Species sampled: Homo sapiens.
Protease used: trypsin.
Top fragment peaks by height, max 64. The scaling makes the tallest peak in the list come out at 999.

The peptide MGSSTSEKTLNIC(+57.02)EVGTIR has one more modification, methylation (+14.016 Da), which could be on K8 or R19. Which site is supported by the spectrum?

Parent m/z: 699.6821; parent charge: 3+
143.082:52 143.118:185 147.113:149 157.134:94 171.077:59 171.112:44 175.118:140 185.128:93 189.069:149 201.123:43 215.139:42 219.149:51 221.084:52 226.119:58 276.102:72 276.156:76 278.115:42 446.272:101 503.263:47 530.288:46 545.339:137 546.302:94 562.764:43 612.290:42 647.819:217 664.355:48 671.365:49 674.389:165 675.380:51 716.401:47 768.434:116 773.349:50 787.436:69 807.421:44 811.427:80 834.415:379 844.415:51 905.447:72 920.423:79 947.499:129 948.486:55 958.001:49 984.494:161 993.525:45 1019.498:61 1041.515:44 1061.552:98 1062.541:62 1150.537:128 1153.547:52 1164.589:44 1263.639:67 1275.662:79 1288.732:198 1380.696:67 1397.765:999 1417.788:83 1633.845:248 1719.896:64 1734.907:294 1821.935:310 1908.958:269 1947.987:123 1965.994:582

It is K8, and not R19, that fits y1 at 175.118, y6 at 674.389 and y7 at 834.415. The modification is located at K8, i.e. MGSSTSEK(+14.02)TLNIC(+57.02)EVGTIR.

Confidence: probable, 85%
Peaks accounted for: y1 = 175.118; b2 = 189.069; TL internal = 215.139; b3 = 276.102; y4 = 446.272; y5 = 545.339; y6 = 674.389; y7 = 834.415; y8 = 947.499; y9 = 1061.552; b11 = 1150.537; b12 = 1263.639; y11 = 1275.662; y12 = 1417.788; y14 = 1633.845; y15 = 1734.907; y16 = 1821.935; y17 = 1908.958; y18-18 = 1947.987; y18 = 1965.994